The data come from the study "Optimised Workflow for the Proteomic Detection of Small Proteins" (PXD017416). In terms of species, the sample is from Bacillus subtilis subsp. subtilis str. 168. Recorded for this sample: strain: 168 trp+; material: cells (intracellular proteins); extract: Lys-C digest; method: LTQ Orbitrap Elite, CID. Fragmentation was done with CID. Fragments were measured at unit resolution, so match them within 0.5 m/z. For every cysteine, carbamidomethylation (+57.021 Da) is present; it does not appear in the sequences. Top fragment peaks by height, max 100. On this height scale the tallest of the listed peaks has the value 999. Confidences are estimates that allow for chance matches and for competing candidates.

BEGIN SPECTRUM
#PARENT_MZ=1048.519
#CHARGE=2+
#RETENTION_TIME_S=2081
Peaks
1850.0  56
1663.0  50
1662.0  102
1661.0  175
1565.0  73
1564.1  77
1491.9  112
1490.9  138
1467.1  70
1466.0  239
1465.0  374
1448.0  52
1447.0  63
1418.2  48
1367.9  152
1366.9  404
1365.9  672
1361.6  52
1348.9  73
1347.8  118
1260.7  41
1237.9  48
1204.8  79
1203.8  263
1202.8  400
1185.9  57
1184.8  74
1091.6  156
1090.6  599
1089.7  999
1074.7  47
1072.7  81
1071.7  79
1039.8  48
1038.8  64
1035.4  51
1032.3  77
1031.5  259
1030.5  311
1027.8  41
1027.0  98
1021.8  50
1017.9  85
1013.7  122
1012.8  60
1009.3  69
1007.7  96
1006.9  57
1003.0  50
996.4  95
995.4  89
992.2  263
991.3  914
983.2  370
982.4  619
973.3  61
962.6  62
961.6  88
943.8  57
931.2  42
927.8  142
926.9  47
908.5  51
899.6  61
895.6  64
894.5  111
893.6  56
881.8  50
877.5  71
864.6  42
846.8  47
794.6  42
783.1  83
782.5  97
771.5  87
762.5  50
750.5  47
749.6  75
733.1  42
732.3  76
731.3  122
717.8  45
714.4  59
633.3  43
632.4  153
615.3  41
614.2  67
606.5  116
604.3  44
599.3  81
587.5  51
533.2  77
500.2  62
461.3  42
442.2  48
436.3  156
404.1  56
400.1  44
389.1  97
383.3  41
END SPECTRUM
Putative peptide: DQCEVVYLPRTEGISTTK 0.99
Formula: C89H146N24O32S
Calculated monoisotopic mass: 2095.0256 Da
Share of listed intensity explained: 56%
Backbone bonds with an ion: 10 of 17
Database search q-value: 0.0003
Measured neutral mass: 2095.023 Da
Residues whose order the peaks leave open: Q2-C3, P9-R10, T11-E12, G13-I14, S15-K18
Peak annotations:
436.3 y4
606.5 y6
1089.7 y10
1202.8 y11
1365.9 y12
1465.0 y13
1564.1 y14
782.5 y14^2
991.3 y17^2
404.1 b3
533.2 b4
632.4 b5
731.3 b6
894.5 b7
1007.7 b8
1260.7 b10
1490.9 b12
1661.0 b14
1071.7 y10-H2O
1072.7 y10-NH3
1184.8 y11-H2O
1347.8 y12-H2O
714.4 b6-NH3
877.5 b7-NH3
604.3 a5
633.3 b5 13C
895.6 b7 13C
1090.6 y10 13C
1185.9 y11-H2O 13C
1203.8 y11 13C
1348.9 y12-H2O 13C
1366.9 y12 13C
1466.0 y13 13C
1491.9 b12 13C
1565.0 y14 13C
1662.0 b14 13C